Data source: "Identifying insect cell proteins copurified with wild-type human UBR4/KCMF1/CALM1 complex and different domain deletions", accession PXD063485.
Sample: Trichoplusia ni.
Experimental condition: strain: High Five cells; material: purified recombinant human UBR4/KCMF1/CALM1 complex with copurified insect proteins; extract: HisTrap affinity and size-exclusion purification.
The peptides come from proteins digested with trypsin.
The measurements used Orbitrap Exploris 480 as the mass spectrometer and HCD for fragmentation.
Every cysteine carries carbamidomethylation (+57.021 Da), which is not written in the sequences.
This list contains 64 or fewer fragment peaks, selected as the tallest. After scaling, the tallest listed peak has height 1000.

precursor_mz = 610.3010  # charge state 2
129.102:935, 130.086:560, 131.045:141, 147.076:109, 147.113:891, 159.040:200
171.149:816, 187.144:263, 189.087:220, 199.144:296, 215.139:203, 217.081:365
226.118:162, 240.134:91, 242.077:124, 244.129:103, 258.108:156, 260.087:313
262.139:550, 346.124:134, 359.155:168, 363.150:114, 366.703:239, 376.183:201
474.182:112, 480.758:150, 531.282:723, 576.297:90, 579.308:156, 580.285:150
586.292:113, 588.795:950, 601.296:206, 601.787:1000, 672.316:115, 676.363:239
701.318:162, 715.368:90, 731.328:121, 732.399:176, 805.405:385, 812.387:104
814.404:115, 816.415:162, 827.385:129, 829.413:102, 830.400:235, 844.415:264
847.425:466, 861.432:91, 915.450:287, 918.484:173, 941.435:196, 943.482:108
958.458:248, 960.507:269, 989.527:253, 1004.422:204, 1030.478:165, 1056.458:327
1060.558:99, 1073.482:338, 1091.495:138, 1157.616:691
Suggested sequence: (carb)-DTLDRSLNDK
Chance of being right: 90%
Calculated mass: 1218.5840 Da
Matched intensity: 59%
From protein: Receptor expression-enhancing protein (LOC113496064, A0A7E5VRJ7)
Residues: 10-19
Taxon: Trichoplusia ni
Order not fixed by the main ion series: none
Ions assigned:
y1 147.113
y2 262.139
y3 376.183
y5 576.297
y6 732.399
y6++ 366.703
y7 847.425
y8 960.507
y8++ 480.758
y9++ 531.282
b1 159.040
b2 260.087
b6 731.328
b7 844.415
b8 958.458
b9 1073.482
y1-H2O 129.102
y1-NH3 130.086
y2-H2O 244.129
y3-NH3 359.155
y6-NH3 715.368
y7-H2O 829.413
y7-NH3 830.400
y8-NH3 943.482
b2-H2O 242.077
b7-NH3 827.385
b8-NH3 941.435
b9-NH3 1056.458
a1 131.045
a7 816.415
prec-H2O++ 601.296
prec-NH3++ 601.787
internal TL-CO 187.144
internal TL 215.139